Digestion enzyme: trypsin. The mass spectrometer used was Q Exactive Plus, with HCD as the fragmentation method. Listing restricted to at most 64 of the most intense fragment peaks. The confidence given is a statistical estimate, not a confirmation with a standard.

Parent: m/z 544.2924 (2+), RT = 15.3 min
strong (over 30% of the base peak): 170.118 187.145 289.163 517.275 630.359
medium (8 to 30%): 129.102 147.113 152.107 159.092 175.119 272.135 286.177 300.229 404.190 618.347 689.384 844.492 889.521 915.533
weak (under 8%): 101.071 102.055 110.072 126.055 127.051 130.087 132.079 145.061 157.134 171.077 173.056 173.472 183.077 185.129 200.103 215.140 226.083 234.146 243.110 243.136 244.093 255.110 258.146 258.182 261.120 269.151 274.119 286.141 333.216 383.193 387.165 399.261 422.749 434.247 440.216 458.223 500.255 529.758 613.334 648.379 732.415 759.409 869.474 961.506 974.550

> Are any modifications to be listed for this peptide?
Yes, it bears hydroxyisobutyrylation on K4.

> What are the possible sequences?
GDAK[+86.0368]ILDNR (good)

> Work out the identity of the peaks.
m/z 145.06: a2
m/z 173.06: b2
m/z 175.12: y1
m/z 226.08: b3-H2O
m/z 244.09: b3
m/z 258.18: AK[+86.0368]-CO internal
m/z 272.14: y2-NH3
m/z 286.18: AK[+86.0368] internal
m/z 289.16: y2
m/z 387.17: y3-NH3
m/z 399.26: AK[+86.0368]I internal
m/z 404.19: y3
m/z 422.75: y6^2+
m/z 440.22: b4-H2O
m/z 458.22: b4
m/z 517.28: y4
m/z 613.33: y5-NH3
m/z 630.36: y5
m/z 844.49: y6
m/z 915.53: y7

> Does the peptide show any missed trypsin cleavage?
Missed cleavages: none.

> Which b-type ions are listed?
b2, b3 and b4.

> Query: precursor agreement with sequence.
The calculated m/z is 544.2907, so the error is +3.0 ppm.

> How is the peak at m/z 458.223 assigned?
m/z 458.223, ion b4, the first 4 residues (GDAK), charge 1+.